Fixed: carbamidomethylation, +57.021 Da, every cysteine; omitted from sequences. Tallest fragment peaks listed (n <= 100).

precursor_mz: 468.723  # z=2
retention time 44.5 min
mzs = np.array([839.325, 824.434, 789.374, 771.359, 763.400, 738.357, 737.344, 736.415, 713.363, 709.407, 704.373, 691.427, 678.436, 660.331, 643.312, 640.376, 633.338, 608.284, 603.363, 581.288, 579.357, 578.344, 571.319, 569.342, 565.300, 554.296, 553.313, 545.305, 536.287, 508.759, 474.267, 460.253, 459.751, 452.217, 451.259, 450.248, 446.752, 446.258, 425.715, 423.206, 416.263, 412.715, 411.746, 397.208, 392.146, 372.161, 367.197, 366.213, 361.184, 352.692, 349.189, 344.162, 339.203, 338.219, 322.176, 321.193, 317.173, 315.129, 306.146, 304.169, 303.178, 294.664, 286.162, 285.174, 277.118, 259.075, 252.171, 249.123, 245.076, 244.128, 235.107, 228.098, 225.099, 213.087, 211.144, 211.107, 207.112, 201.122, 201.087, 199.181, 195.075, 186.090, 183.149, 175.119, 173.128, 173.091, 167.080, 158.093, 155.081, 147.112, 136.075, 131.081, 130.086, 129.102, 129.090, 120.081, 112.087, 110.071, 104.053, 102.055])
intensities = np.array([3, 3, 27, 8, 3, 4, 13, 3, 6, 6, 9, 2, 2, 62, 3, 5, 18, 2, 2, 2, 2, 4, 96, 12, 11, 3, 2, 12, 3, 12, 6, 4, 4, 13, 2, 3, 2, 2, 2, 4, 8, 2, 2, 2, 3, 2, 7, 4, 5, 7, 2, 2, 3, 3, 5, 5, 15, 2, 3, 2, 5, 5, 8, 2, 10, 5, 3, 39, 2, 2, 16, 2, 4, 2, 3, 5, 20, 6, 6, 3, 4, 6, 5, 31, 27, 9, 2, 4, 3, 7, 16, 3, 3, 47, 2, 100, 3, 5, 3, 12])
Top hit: FEDELQR [0.99]
Intensity explained: 36%
Bonds covered: 6 of 6
Neutral mass: 935.431 Da
What each peak is: 175.119 [y(1)] | 303.178 [y(2)] | 416.263 [y(3)] | 545.305 [y(4)] | 660.331 [y(5)] | 789.374 [y(6)] | 277.118 [b(2)] | 392.146 [b(3)] | 158.093 [y(1)-NH3] | 771.359 [y(6)-H2O] | 249.123 [a(2)] | 102.055 [immonium E] | 112.087 [immonium R-NH3] | 120.081 [immonium F]

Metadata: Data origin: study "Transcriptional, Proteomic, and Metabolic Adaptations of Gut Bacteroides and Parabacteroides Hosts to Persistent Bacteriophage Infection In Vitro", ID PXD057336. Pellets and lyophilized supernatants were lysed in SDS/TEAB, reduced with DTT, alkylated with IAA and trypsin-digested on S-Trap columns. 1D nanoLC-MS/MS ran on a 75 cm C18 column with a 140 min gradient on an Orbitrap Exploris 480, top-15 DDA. The enzyme used for digestion was trypsin. Acquisition details: instrument Orbitrap Exploris 480, fragmentation HCD.